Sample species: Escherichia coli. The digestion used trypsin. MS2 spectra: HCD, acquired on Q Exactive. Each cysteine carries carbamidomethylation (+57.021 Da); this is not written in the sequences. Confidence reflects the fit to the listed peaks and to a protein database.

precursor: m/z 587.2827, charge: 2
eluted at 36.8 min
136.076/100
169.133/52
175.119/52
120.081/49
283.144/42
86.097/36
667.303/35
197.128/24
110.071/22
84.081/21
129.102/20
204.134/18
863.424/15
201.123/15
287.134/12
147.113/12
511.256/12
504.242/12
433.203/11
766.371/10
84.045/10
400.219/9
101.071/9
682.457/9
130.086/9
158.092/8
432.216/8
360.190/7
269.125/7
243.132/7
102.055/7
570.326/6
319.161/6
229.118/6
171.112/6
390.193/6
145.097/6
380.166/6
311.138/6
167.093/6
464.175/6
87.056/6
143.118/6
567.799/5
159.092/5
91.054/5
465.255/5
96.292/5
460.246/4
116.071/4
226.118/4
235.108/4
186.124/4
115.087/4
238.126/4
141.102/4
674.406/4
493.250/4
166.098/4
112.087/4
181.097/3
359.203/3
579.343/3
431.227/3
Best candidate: YFPVYANDGK
Probability: 0.99
PTMs: none | Chemical formula: C56H76N12O16 | Share of listed intensity explained: 59% | From protein: Glycine--tRNA ligase beta subunit (glyS, P67031) | Location: 287-296 | Order not shown by the fragments: Y1-F2
Fragment assignments:
84.081,Imm-K-17
87.056,Imm-N
120.081,Imm-F
129.102,y1-18
130.086,y1-17
136.076,Imm-Y
147.113,y1
169.133,internal-PV-28
186.124,y2-18
197.128,internal-PV
204.134,y2
235.108,internal-YA
283.144,a2
311.138,b2
319.161,y3
360.190,internal-PVY
431.227,internal-PVYA
432.216,y8(2+)
433.203,y4
464.175,internal-YAND
504.242,y5
667.303,y6
766.371,y7
863.424,y8